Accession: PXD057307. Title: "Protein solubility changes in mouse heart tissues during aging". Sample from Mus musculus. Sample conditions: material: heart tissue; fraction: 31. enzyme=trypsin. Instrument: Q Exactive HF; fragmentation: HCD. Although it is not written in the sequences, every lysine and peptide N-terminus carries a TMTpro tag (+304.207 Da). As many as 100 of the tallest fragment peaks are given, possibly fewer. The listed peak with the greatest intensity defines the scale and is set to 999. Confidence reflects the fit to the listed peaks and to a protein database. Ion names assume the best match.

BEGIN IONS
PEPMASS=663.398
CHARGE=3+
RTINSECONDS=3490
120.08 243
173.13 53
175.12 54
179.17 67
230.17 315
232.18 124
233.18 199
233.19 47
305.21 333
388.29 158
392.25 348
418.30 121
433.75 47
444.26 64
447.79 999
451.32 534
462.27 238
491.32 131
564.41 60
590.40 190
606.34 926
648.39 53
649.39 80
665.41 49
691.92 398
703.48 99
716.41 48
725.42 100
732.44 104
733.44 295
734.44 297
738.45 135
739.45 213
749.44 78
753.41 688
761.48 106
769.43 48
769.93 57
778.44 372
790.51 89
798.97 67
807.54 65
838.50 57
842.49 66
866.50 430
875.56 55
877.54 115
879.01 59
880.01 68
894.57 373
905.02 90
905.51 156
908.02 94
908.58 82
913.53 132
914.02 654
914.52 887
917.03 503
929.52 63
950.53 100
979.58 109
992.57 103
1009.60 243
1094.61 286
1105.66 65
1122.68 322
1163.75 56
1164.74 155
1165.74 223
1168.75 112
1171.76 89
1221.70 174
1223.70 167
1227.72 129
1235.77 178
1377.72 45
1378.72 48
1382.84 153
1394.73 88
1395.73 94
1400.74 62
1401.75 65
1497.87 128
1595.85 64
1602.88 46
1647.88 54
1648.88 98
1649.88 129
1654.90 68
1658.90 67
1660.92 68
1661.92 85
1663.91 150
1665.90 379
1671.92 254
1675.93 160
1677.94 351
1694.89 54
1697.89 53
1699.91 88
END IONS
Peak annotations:
- y1, 451.32
- y4, 807.54
- y5, 894.57
- y5^2, 447.79
- y6, 1009.60
- y7, 1122.68
- y8, 1235.77
- y9, 1382.84
- y9^2, 691.92
- y10, 1497.87
- y10^2, 749.44
- y11^2, 798.97
- b1, 392.25
- b2, 491.32
- b3, 606.34
- b4, 753.41
- b5, 866.50
- b6, 979.58
- b7, 1094.61
- b11^2, 769.43
- y2-NH3, 590.40
- y3-NH3, 703.48
- y4-NH3, 790.51
- y5-NH3, 877.54
- y6-NH3, 992.57
- y7-NH3, 1105.66
- a4, 725.42
- a5, 838.50
- SSLR internal, 444.26
- immonium F, 120.08
- cleaved tag, 305.21
- b11^2 13C, 769.93
Sequence: SVDFLLDSSLRK (almost certain, 99%)
Calculated mass: 1987.1599 Da
Share of listed intensity explained: 45%
Taxon: Mus musculus
Measured neutral mass: 1987.172 Da